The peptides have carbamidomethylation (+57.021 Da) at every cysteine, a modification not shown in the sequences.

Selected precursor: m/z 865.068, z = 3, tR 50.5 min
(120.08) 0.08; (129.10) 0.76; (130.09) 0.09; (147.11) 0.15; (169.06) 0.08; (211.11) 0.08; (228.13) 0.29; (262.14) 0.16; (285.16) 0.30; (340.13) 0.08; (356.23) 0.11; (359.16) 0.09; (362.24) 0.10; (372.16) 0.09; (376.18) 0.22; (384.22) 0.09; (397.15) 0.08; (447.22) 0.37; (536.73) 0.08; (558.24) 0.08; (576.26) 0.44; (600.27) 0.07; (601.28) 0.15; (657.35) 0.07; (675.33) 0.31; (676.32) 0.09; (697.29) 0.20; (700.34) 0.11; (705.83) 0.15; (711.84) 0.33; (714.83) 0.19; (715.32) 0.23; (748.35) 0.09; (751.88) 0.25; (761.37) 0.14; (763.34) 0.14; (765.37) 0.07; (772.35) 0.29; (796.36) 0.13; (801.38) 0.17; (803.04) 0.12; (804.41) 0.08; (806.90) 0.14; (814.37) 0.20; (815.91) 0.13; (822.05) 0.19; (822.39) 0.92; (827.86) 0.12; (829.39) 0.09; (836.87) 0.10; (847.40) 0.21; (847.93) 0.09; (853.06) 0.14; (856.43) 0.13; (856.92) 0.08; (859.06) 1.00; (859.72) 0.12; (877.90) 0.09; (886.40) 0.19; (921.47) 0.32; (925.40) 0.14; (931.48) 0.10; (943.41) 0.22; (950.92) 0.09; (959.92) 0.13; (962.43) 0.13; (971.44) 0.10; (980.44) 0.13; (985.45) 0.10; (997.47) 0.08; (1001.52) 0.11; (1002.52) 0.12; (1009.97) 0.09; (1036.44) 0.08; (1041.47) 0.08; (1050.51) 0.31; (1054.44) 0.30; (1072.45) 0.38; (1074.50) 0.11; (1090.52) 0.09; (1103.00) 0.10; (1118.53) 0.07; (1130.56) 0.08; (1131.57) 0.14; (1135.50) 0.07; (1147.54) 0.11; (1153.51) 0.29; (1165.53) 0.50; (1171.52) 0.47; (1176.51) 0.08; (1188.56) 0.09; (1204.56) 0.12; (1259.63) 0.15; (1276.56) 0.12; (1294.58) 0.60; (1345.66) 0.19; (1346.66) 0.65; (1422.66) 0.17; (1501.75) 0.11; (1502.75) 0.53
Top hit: EGGGGGGKDVEEVKEDEVFVEANDK
P(correct): 0.99
Formula: C108H169N29O45
Calculated monoisotopic mass: 2592.1827 Da
Backbone bonds with an ion: 19 of 24
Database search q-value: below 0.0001
Residues whose order the peaks leave open: G6-K8, D9-V10
Labelled peaks: Imm-F = 120.08 | y1-18 = 129.10 | y1-17 = 130.09 | y1 = 147.11 | b2-18 = 169.06 | y2 = 262.14 | b5-18 = 340.13 | y3-17 = 359.16 | y3 = 376.18 | b6-18 = 397.15 | y4 = 447.22 | b12^2 = 536.73 | y5-18 = 558.24 | y5 = 576.26 | b8 = 600.27 | y6 = 675.33 | b9-18 = 697.29 | b15-18^2 = 705.83 | y12^2 = 711.84 | b15^2 = 714.83 | y13^2 = 761.37 | b16-18^2 = 763.34 | b16^2 = 772.35 | b10-18 = 796.36 | y23^3 = 803.04 | b10 = 814.37 | y24^3 = 822.05 | y7 = 822.39 | b17-18^2 = 827.86 | b17^2 = 836.87 | prec-18^3 = 859.06 | b18-17^2 = 877.90 | b18^2 = 886.40 | y8 = 921.47 | b11-18 = 925.40 | b11 = 943.41 | b19-18^2 = 950.92 | b19^2 = 959.92 | y17^2 = 997.47 | y9 = 1050.51 | b12-18 = 1054.44 | b12 = 1072.45 | y20^2 = 1118.53 | b13-18 = 1153.51 | y10 = 1165.53 | b13 = 1171.52 | y11-18 = 1276.56 | y11 = 1294.58 | y12 = 1422.66
Probably co-isolated: VQGVSQEAYELYSKK, charge 2, m/z 864.94; its peaks: b2 = 228.13 | b3 = 285.16 | y3 = 362.24 | b4 = 384.22 | y11 = 1345.66 | y13 = 1501.75

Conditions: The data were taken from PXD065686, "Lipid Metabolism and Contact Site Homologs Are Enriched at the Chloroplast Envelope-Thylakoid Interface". Organism(s): Lathyrus oleraceus. Proteins were subjected to digestion with trypsin. Spectrometer: Orbitrap Eclipse.